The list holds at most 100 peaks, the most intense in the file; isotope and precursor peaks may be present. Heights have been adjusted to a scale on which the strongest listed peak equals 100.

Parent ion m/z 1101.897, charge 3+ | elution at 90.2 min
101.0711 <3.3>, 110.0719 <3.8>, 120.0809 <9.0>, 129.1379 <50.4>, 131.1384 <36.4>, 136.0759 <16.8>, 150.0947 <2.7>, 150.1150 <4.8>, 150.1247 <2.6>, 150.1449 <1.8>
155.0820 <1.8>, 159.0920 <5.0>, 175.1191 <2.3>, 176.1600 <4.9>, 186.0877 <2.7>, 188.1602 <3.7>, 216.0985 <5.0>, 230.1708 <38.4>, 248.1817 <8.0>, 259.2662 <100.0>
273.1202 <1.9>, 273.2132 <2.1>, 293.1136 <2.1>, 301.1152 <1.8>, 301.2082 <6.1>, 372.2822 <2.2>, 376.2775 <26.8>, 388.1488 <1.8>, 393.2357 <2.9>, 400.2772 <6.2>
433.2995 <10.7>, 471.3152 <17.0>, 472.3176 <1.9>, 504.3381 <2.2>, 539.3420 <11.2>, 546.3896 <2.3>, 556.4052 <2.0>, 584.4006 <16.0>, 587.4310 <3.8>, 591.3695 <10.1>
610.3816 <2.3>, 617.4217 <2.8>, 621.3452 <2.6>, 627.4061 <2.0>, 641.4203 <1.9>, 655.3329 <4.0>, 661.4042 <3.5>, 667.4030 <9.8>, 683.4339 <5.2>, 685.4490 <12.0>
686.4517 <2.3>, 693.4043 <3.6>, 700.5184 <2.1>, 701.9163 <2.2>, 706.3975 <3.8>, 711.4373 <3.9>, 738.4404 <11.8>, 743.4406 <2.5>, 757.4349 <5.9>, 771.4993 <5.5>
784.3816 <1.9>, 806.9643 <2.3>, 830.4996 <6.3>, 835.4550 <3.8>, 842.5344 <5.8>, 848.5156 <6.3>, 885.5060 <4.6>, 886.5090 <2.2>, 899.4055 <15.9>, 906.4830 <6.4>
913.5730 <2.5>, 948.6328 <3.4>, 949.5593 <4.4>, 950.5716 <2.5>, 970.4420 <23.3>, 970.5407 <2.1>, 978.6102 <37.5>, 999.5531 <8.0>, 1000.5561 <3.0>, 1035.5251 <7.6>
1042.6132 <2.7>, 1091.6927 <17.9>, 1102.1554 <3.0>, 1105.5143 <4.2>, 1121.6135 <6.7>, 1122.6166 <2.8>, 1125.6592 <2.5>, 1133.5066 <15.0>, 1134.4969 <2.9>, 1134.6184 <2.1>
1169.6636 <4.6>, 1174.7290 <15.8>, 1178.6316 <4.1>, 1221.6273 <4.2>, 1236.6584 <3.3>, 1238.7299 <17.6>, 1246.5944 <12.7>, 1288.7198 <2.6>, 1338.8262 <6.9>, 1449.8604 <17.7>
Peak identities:
m/z 376.28: y1
m/z 504.34: y2
m/z 591.37: y3
m/z 706.40: y4
m/z 906.48: y6
m/z 1035.53: y7
m/z 1221.63: y9
m/z 587.43: b1
m/z 700.52: b2
m/z 978.61: b4
m/z 1091.69: b5
m/z 1238.73: b6
m/z 693.40: b7++
m/z 757.43: b8++
m/z 1174.73: b6-CH4SO
m/z 1449.86: b8-CH4SO
m/z 101.07: imm Q
m/z 120.08: imm F
m/z 136.08: imm Y
m/z 159.09: imm W
m/z 230.17: cleaved tag
m/z 129.14: reporter ion
m/z 131.14: reporter ion
Best match: (tmt)-K(tmt)LYDLM(ox)FQYGWYSVEAEDSQK(tmt) 0.99
Modifications: a TMT 6/10/11-plex tag on the N-terminus, a TMT 6/10/11-plex tag on K1, oxidation on M6 and a TMT 6/10/11-plex tag on K21
Molecular formula: C144[13C]12H230N29[15N]3O44S
Monoisotopic mass: 3302.6778 Da
Backbone bonds with an ion: 14 of 20
Protein: Uncharacterized protein YusN (yusN, O32180)
Position in protein: 70-90
Residues whose order the peaks leave open: Y3-D4, Y9-Y12, S13-V14, A16-E17

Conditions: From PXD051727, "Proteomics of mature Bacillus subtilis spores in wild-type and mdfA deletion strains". Organism: Bacillus subtilis PY79. The sample: strain: PY79; material: mature spores; extract: high pH reversed-phase peptide fraction; fraction: 5. Peptides were generated by digestion with trypsin. Note that the instrument was Orbitrap Fusion.